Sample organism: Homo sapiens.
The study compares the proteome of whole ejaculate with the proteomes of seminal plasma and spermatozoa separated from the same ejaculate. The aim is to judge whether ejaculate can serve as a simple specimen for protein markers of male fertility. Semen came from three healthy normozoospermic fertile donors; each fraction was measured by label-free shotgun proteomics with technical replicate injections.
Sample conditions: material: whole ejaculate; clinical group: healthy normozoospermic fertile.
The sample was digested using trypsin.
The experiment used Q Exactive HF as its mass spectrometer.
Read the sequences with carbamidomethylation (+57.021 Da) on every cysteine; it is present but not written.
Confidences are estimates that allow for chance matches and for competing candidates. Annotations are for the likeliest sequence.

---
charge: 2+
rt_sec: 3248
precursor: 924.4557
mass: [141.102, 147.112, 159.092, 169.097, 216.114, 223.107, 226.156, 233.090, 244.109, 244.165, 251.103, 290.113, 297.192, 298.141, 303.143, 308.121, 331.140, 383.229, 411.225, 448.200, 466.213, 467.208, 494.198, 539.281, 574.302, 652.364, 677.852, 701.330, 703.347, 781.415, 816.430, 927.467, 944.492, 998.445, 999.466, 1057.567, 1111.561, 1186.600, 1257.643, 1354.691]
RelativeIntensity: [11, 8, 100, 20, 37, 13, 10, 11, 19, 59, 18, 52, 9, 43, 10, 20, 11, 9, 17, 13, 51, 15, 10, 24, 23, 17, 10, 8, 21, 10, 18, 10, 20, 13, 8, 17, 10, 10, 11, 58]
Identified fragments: imm W = 159.092 | y2 = 244.165 | y12 = 1354.691 | b3-H2O = 290.113 | PAE internal = 298.141 | GW-CO internal = 216.114 | PAEIQ internal = 539.281 | y5 = 574.302 | y6 = 703.347 | y8 = 944.492 | PA internal = 169.097 | b3 = 308.121 | GW internal = 244.109 | y7 = 816.430 | b2 = 251.103 | PAEI internal = 411.225 | PAEIQI internal = 652.364 | y9 = 1057.567 | a2 = 223.107 | b2-H2O = 233.090 | PA-CO internal = 141.102 | SGW internal = 331.140 | y11 = 1257.643 | y10 = 1186.600 | y12 2+ = 677.852 | b4 = 494.198 | y8-NH3 = 927.467 | y2-H2O = 226.156 | y1 = 147.112
Plausible peptides:
1) YSGWPAEIQIEGCIPK	0.99
Modified residues: only the fixed ones; Calculated monoisotopic mass: 1846.8924 Da; Matched intensity: 82%; Backbone bonds with an ion: 12 of 15